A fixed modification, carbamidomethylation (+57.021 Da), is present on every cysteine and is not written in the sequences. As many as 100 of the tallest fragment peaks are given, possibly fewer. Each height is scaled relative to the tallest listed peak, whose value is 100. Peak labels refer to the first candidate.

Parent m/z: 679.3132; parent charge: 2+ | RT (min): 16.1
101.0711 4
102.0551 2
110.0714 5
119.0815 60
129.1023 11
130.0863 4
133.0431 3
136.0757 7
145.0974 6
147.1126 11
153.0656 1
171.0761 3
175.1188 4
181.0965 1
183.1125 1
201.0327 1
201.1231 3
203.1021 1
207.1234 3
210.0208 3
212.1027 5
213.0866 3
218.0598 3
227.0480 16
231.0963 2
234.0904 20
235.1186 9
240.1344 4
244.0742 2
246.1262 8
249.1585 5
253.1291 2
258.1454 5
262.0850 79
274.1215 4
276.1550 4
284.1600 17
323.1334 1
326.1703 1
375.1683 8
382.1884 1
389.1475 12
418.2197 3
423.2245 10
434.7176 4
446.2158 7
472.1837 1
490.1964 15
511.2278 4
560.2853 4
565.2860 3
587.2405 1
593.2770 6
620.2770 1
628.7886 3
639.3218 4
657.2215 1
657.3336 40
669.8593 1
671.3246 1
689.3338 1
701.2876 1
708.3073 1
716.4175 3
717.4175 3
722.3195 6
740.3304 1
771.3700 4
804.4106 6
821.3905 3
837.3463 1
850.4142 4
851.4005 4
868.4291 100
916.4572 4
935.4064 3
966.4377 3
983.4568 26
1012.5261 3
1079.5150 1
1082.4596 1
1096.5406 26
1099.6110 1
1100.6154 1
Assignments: immonium E (102.0551); immonium H (110.0714); y1-H2O (129.1023); y1-NH3 (130.0863); immonium C(cam) (133.0431); y1 (147.1126); internal-PH-CO (207.1234); internal-PN (212.1027); internal-DP (213.0866); a2 (234.0904); internal-PH (235.1186); b2-H2O (244.0742); internal-CL-CO (246.1262); y2-H2O (258.1454); b2 (262.0850); internal-CL (274.1215); y2 (276.1550); internal-LDP (326.1703); b3 (375.1683); internal-PHF (382.1884); internal-CLD (389.1475); y3 (423.2245); y7^2+ (434.7176); internal-PNPH (446.2158); b4-H2O (472.1837); b4 (490.1964); internal-PHFE (511.2278); y4 (560.2853); y10-NH3^2+ (620.2770); y10^2+ (628.7886); y5-H2O (639.3218); y5 (657.3336); b6 (701.2876); internal-PNPHFE (722.3195); y6 (771.3700); y7-H2O (850.4142); y7-NH3 (851.4005); y7 (868.4291); b8 (935.4064); y8-NH3 (966.4377); y8 (983.4568); y9-NH3 (1079.5150); y9 (1096.5406)
Proposed sequence: TCLDPNPHFEK
P(correct): 99%
Calculated monoisotopic mass: 1356.6132 Da
Share of listed intensity explained: 71%
Cleavages seen: 10 of 10
Source protein: Thiol S-methyltransferase TMT1B (TMT1B, Q6UX53)
Organism: Homo sapiens
Residues whose order the peaks leave open: none

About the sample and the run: Species sampled: Homo sapiens. Experimental condition: run type: fraction series; strain: Hep3B; material: cells; health: hepatocellular carcinoma; method: Q Exactive, data-dependent LC-MS/MS; fraction: fraction 21. Method used for fragmentation: HCD.